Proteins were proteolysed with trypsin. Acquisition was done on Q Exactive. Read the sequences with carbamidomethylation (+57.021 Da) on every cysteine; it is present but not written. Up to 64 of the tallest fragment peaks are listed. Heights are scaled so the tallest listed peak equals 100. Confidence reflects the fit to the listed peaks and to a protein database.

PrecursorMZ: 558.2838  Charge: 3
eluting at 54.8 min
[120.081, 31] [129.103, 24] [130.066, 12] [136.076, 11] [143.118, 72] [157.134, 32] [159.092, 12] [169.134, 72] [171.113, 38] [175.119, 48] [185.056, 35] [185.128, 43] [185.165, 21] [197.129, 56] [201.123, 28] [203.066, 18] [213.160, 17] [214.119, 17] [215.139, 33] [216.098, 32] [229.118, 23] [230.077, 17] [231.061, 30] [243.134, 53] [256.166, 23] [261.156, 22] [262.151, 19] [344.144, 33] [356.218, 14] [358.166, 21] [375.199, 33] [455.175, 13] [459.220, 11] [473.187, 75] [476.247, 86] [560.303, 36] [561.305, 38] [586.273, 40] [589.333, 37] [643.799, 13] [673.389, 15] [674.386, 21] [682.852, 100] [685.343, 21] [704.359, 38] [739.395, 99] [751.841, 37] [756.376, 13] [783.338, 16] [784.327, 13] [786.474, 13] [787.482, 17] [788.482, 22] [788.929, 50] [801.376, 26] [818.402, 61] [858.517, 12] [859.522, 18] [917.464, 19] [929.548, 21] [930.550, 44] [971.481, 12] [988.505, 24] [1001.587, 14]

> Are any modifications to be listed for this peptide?
Modifications to report: none.

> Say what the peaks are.
261.156,y2
375.199,y3
476.247,y4
589.333,y5
704.359,y6
818.402,y7
917.464,y8
988.505,y9
231.061,b2
344.144,b3
473.187,b4
586.273,b5
685.343,b6
756.376,b7
129.103,y1-H2O
459.220,y4-NH3
801.376,y7-NH3
971.481,y9-NH3
455.175,b4-H2O
203.066,a2
356.218,int LEI

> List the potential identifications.
DDLEIVAVNDLTNNK
P(correct): 99%
Other possibilities: none

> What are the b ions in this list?
b2, b3, b4, b5, b6 and b7.

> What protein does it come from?
Glyceraldehyde-3-phosphate dehydrogenase A (gapA, Q0RH05), residues 27 to 41.

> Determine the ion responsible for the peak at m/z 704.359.
The peak at m/z 704.359 is assigned to y6, which represents the last 6 residues (DLTNNK), charge 1+.